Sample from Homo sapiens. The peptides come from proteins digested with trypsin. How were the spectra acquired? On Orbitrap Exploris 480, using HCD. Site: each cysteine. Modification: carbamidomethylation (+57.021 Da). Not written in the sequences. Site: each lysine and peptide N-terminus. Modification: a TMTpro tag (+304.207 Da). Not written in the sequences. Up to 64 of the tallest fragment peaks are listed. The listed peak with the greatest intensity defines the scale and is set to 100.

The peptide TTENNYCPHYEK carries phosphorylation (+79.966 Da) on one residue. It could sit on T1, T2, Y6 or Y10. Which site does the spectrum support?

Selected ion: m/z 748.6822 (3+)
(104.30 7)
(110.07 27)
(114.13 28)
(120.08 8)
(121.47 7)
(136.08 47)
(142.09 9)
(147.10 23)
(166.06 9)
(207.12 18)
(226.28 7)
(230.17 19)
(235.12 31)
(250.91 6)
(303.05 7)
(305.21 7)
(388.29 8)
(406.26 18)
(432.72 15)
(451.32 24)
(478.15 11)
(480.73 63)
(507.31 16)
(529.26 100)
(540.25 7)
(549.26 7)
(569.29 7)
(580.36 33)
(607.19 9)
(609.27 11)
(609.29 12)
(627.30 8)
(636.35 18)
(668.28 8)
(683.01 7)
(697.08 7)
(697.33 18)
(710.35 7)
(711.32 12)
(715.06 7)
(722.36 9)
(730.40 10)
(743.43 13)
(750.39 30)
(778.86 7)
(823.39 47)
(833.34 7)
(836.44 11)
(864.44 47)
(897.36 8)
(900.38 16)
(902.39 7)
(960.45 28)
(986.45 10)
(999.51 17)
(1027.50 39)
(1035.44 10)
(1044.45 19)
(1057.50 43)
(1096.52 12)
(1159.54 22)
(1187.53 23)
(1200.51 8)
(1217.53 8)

On the basis of y4++ at 480.73, y5++ at 529.26 and y3 at 823.39, the site that fits is Y10, not Y6. The signal assigned to y4++ at 480.73, y5++ at 529.26 and b5 at 864.44 is compatible with Y10 and not with T2. There is a fit between y4++ at 480.73, y5++ at 529.26 and b5 at 864.44 and Y10, and none between y4++ at 480.73, y5++ at 529.26 and b5 at 864.44 and T1. The modification is assigned to Y10: TTENNYCPHY(+79.97)EK.

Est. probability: 99%
Peak assignments:
* 110.07 = immonium H
* 136.08 = immonium Y
* 207.12 = internal PH-CO
* 235.12 = internal PH
* 305.21 = cleaved tag
* 406.26 = b1
* 451.32 = y1
* 478.15 = internal PHY(+79.97)
* 480.73 = y4++
* 507.31 = b2
* 529.26 = y5++
* 580.36 = y2
* 607.19 = internal PHY(+79.97)E
* 609.27 = y6++
* 636.35 = b3
* 711.32 = b9++
* 750.39 = b4
* 823.39 = y3
* 836.44 = a5
* 864.44 = b5
* 897.36 = b11++
* 960.45 = y4
* 999.51 = a6
* 1027.50 = b6
* 1057.50 = y5
* 1159.54 = a7
* 1187.53 = b7
* 1200.51 = y6-NH3
* 1217.53 = y6